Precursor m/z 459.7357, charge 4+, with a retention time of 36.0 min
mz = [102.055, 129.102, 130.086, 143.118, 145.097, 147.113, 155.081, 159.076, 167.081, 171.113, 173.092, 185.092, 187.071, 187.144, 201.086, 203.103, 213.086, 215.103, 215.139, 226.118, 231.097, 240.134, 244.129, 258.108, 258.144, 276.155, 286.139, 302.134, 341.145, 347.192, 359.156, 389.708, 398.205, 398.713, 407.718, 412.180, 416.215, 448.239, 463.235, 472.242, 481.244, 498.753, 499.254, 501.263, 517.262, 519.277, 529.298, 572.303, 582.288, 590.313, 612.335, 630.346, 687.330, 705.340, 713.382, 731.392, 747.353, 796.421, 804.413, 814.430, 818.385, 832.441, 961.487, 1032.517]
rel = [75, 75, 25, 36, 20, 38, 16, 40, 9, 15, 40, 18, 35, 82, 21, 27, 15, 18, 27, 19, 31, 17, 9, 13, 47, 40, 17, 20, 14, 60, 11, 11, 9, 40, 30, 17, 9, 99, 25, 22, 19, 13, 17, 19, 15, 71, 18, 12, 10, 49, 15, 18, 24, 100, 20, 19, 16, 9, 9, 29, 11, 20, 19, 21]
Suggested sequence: TLKGETTTEAVDAATAEK
Estimated confidence: 0.99
Mods: none; Calculated monoisotopic mass: 1834.9160 Da; Precursor mass error: -1.3 ppm; Matched intensity: 88%; Cleavages seen: 15 of 17; Source protein: Immunoglobulin G-binding protein G (spg, P06654); Residues whose order the peaks leave open: T1-L2, G4-E5
Explained peaks:
102.055: imm. E
129.102: y1-H2O
130.086: y1-NH3
143.118: AV-CO internal
145.097: AT-CO internal
147.113: y1
155.081: AT-H2O internal
159.076: GE-CO internal
171.113: AV internal
173.092: AT internal
185.092: TT-H2O internal
187.071: GE internal
187.144: a2
201.086: EA internal
203.103: TT internal
213.086: ET-H2O internal
215.103: VD internal
215.139: b2
226.118: AAT-H2O internal
231.097: ET internal
244.129: AAT internal
258.108: DAA internal
258.144: y2-H2O
276.155: y2
286.139: AVD internal
302.134: TEA internal
347.192: y3
359.156: DAAT internal
407.718: b8-H2O++
416.215: KGET internal
448.239: y4
472.242: b9-H2O++
481.244: b9++
501.263: y5-H2O
519.277: y5
529.298: b5
572.303: y6-H2O
590.313: y6
612.335: b6-H2O
630.346: b6
687.330: y7-H2O
705.340: y7
713.382: b7-H2O
731.392: b7
747.353: y15++
804.413: y8
814.430: b8-H2O
832.441: b8
961.487: b9
1032.517: b10

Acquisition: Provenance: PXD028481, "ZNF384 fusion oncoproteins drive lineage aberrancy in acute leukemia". Source species: Homo sapiens. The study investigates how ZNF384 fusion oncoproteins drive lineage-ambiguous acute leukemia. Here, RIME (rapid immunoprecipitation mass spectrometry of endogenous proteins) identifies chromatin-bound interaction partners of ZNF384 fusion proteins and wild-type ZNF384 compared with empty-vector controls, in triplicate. Digestion protease: trypsin. Instrument: Q Exactive, HCD.